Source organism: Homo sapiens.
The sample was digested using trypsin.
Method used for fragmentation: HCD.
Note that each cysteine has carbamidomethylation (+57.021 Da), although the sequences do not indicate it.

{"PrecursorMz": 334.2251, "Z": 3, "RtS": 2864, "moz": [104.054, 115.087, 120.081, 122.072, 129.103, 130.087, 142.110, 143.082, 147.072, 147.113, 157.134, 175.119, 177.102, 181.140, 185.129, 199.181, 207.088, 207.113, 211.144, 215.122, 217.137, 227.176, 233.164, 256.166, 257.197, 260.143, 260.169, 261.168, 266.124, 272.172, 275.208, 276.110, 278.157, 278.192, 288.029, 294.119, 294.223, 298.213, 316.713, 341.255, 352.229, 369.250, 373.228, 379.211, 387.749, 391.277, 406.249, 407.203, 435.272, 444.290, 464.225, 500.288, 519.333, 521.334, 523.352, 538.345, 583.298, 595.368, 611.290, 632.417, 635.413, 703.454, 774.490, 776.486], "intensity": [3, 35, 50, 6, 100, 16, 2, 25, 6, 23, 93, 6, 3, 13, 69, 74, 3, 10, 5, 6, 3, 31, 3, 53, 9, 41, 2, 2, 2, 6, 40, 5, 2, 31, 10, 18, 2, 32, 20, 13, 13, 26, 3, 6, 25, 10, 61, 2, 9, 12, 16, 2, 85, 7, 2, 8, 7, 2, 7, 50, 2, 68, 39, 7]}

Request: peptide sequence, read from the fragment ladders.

The uncharged mass of the precursor at m/z 334.2251 (3+) is 999.653 Da.

With water plus a proton (19.018) as the starting point, the y ladder from the C-terminus reads:
y1 147.113: +128.095 = K
y2 275.208: +128.095 = K
y3 406.249: +131.041 = M
y4 519.333: +113.084 = L/I
y5 632.417: +113.084 = L/I
y6 703.454: +71.037 = A
y7 774.490: +71.036 = A
Last y -> MH+ (whole peptide): 226.17 = a mass that would fit L/I + L/I

Take a proton (1.007) as the start and read the b series from the N-terminus:
b2 227.176: +226.169 = a mass that would fit L/I + L/I
b3 298.213: +71.037 = A
b4 369.250: +71.037 = A

These singly charged ions give only part of the sequence: [226.169]AALLMKK. I and L are not distinguished.

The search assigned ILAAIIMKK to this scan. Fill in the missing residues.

The gap of 226.169 is IL, calculated 226.168.
The whole peptide comes to 999.651 Da, against 999.653 measured.

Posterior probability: 99%
Labelled peaks: 104.054 [imm M]; 115.087 [internal-AA-CO]; 129.103 [y_1-H2O]; 130.087 [y_1-NH3]; 143.082 [internal-AA]; 147.113 [y_1]; 157.134 [internal-LA-CO]; 185.129 [internal-LA]; 199.181 [a_2]; 227.176 [b_2]; 256.166 [internal-LAA]; 257.197 [y_2-H2O]; 260.143 [internal-MK]; 260.169 [y_4(2+)]; 275.208 [y_2]; 298.213 [b_3]; 316.713 [y_5(2+)]; 341.255 [a_4]; 352.229 [y_6(2+)]; 369.250 [b_4]; 373.228 [internal-IMK]; 387.749 [y_7(2+)]; 406.249 [y_3]; 444.290 [y_8(2+)]; 519.333 [y_4]; 632.417 [y_5]; 703.454 [y_6]; 774.490 [y_7]